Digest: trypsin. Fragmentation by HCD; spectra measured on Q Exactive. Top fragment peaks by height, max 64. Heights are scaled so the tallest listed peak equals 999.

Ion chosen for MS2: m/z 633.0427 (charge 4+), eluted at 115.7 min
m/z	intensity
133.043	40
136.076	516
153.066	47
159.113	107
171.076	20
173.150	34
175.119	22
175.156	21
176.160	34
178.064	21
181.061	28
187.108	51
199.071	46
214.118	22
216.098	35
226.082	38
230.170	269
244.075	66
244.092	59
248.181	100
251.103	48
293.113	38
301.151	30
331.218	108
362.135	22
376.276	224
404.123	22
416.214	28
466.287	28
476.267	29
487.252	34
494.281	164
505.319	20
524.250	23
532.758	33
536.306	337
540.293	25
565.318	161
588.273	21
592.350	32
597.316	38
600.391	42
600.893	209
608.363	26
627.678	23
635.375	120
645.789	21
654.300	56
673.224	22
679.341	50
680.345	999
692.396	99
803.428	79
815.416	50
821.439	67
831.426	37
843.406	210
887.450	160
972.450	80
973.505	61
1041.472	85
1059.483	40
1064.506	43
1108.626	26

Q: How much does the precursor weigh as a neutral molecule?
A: Multiplying (m/z − 1.00728) by 4 gives a neutral mass of 2528.142 Da.

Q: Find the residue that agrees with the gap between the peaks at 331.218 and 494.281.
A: Measured gap 163.063 versus residue mass 163.063: a match to tyrosine (Y).

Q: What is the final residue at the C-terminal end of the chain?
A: The residue is lysine (K).

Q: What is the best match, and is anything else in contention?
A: [+229.1629]-TYADYESVNEC[+57.0215]M[+15.9949]EGVC[+57.0215]K[+229.1629]
Confidence in the match: 0.90

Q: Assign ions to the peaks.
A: 376.276 is y(1), 536.306 is y(2), 635.375 is y(3), 692.396 is y(4), 821.439 is y(5), 331.218 is b(1), 494.281 is b(2), 565.318 is b(3), 680.345 is b(4), 843.406 is b(5), 972.450 is b(6), 1059.483 is b(7), 803.428 is y(5)-18, 1064.506 is y(7)-64, 476.267 is b(2)-18, 1041.472 is b(7)-18, 466.287 is a(2), 815.416 is a(5), 159.113 is SV-28 internal, 187.108 is SV internal, 214.118 is VN internal, 216.098 is NE-28 internal, 226.082 is NE-18 internal, 244.092 is NE internal, 293.113 is YE internal, 301.151 is SVN internal, 404.123 is NEC[+57.0215] internal, 133.043 is imm(C(cam)), 136.076 is imm(Y), 230.170 is whole tag